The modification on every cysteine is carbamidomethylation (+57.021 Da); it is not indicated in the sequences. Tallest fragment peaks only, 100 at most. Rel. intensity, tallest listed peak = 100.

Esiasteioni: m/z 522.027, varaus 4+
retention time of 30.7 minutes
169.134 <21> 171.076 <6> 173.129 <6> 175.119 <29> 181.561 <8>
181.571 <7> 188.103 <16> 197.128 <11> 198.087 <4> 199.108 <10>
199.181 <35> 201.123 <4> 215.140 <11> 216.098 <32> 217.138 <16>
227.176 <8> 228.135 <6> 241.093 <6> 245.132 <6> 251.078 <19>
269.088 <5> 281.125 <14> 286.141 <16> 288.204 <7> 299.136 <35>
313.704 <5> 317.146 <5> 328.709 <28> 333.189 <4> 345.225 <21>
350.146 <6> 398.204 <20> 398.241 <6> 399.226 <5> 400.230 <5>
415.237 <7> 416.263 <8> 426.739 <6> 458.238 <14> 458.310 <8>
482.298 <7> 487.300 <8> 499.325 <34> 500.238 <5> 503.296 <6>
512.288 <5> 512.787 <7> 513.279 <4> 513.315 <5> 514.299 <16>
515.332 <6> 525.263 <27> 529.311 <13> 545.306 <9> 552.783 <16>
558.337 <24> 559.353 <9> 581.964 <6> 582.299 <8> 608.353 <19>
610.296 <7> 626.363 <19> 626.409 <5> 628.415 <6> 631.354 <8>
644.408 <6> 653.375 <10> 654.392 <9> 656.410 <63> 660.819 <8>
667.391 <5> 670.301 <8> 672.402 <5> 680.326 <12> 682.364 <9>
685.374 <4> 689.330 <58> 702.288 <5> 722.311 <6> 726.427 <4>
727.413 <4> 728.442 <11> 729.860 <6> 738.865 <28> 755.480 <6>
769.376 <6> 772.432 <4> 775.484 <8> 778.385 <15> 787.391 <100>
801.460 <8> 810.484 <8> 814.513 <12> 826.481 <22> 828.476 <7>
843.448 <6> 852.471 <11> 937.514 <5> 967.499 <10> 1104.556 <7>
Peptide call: LLDK(ac)PVGTDHDK(ac)HEAK(ac)R - 90%
Elemental formula: C90H145N27O30
Calculated monoisotopic mass: 2084.0651 Da
Stretches of unproven order: none
Annotation: 175.119: y1 | 345.225: y2 | 416.263: y3 | 545.306: y4 | 682.364: y5 | 852.471: y6 | 426.739: y6++ | 967.499: y7 | 1104.556: y8 | 552.783: y8++ | 610.296: y9++ | 660.819: y10++ | 689.330: y11++ | 738.865: y12++ | 787.391: y13++ | 525.263: y13+++ | 581.964: y14+++ | 227.176: b2 | 680.326: y11-H2O++ | 729.860: y12-H2O++ | 778.385: y13-H2O++ | 199.181: a2 | 399.226: int LDK(ac) | 582.299: y14+++ isotope

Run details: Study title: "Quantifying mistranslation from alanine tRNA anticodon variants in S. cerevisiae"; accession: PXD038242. Biological source: Saccharomyces cerevisiae. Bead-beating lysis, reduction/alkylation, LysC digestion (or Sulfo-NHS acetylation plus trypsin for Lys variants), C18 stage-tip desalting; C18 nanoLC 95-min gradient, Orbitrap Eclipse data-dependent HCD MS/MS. Sample details: material: cells; medium: medium lacking leucine and uracil. Protease: trypsin. Instrument = Orbitrap Eclipse; fragmentation = HCD.